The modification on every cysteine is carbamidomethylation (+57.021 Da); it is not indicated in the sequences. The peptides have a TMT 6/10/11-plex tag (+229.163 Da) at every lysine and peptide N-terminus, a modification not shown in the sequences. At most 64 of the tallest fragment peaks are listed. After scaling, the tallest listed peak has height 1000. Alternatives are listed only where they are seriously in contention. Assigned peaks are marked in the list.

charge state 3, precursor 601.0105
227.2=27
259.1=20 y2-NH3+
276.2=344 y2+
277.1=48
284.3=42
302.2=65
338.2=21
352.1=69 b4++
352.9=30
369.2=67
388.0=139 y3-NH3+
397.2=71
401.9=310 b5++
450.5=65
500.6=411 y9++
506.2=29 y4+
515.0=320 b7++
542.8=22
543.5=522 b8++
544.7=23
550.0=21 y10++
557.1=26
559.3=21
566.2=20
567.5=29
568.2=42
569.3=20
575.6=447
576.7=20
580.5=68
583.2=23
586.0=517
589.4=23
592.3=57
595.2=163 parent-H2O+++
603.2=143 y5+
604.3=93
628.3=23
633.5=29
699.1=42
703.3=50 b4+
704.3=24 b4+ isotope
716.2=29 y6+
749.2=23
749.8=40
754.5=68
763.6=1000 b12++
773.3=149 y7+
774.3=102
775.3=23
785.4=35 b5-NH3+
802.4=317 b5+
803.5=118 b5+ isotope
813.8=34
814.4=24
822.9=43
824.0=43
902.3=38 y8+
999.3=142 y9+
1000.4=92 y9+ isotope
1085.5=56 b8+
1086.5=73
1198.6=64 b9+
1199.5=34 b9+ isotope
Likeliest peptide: RFVAVPEGIPTETR [99%]
Mods: only the fixed ones
Chemical formula: C78[13C]4H134N21[15N]O23
Calculated mass: 1800.0097 Da
Error: -0.0 ppm
Share of listed intensity explained: 65%
Cleavages seen: 8 of 13
Protein: Leucine-rich repeat and immunoglobulin-like domain-containing nogo receptor-interacting protein 1 (Lingo1, Q9D1T0)
Location: 55-68
Taxon: Mus musculus
Measured neutral mass: 1800.010 Da
Order taken from the database: R1-A4, T11-E12, T13-R14

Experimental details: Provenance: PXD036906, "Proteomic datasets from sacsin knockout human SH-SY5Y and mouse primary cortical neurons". The sample originates from Mus musculus. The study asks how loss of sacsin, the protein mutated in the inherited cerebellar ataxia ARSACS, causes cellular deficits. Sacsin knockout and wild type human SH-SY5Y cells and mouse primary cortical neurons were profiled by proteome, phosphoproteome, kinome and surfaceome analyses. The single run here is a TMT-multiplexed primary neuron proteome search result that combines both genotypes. Proteins were cut into peptides with trypsin. Fragmentation mode: CID. Fragment m/z values are accurate only to about 0.5.